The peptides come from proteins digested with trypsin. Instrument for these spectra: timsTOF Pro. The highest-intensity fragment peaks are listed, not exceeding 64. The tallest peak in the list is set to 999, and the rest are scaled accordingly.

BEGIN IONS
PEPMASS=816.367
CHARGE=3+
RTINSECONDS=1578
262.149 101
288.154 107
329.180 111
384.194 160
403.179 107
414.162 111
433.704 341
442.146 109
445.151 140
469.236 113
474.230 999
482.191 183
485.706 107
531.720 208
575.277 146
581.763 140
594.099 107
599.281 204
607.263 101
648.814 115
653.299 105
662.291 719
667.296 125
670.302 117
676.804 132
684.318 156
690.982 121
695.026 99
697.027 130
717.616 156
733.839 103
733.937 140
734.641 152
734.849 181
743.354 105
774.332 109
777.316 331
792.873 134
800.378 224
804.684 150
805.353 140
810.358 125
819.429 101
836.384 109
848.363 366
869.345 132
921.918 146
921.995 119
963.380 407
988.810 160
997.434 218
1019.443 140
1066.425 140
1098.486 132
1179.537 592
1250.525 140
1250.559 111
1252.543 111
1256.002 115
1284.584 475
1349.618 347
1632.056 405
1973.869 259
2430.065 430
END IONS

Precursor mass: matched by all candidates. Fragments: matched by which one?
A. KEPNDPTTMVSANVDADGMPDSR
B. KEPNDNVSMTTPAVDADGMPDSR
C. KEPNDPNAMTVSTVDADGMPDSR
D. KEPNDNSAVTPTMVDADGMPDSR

Option C, KEPNDPNAMTVSTVDADGMPDSR. Matched ions (b and y): 12 for A, 12 for B, 19 for C and 12 for D.

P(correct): 99%
Peak annotations: {"y2": 262.149, "y4": 474.230, "y6": 662.291, "y7": 777.316, "y8": 848.363, "y9": 963.380, "y9^2": 482.191, "y10^2": 531.720, "y12": 1250.525, "y13": 1349.618, "b4": 469.236, "b8^2": 433.704, "b9": 997.434, "b10": 1098.486, "b11^2": 599.281, "b12": 1284.584, "b15^2": 800.378, "b18^2": 921.918, "b19": 1973.869, "b11-18": 1179.537, "b13-18^2": 684.318, "b14-18^2": 733.839, "precursor-18^3": 810.358, "internal-TVS": 288.154, "internal-STVD": 403.179}